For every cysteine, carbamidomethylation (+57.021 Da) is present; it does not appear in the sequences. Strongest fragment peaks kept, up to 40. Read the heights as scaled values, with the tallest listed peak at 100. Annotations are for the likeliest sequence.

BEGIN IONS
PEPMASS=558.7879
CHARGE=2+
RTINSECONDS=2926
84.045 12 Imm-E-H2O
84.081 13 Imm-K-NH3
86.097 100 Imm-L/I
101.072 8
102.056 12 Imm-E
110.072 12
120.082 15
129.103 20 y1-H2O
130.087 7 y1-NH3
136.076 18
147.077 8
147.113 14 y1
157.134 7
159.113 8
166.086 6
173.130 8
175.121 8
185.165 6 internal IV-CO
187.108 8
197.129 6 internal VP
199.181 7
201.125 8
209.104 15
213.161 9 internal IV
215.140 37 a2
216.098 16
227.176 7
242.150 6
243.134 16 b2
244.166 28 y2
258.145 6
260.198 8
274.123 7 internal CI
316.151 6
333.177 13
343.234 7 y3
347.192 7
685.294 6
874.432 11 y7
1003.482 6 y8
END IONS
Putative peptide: LEEECIVPK, 99%
Formula: C48H81N11O17S
Theoretical neutral mass: 1115.5533 Da
Precursor error: +7.1 ppm
Cleavages seen: 5 of 8
Source protein: Myosin motor domain-containing protein (NEMVEDRAFT_v1g4553, A7RUF9)
Organism: Nematostella vectensis
Measured neutral mass: 1115.561 Da
Specificity: one end was not made by the enzyme

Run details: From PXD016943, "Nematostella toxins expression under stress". The sample originates from Nematostella vectensis. Recorded for this sample: material: whole polyps (3 females pooled); strain: North Carolina population; treatment: control (20 °C, normal conditions). The enzyme used for digestion was trypsin. Fragmentation by HCD; spectra measured on Q Exactive.